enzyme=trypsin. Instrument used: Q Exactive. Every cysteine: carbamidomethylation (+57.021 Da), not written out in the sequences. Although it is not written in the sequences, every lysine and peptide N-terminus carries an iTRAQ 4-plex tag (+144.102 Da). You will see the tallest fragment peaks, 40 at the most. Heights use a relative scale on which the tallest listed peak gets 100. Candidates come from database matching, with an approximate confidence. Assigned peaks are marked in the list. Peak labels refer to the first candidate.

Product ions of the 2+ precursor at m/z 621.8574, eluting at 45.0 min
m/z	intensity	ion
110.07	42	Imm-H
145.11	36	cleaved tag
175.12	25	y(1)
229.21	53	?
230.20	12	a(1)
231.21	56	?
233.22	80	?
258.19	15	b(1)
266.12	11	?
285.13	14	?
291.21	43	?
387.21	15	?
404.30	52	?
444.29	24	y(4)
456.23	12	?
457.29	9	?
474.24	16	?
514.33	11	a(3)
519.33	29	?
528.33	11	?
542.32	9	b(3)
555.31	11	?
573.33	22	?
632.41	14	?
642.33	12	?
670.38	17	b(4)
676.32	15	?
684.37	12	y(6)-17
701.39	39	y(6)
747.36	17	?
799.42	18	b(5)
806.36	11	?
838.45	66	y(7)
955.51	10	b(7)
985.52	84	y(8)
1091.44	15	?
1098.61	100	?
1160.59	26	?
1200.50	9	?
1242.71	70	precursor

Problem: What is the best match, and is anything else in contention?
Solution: {"LFHQEVGIR": 0.99}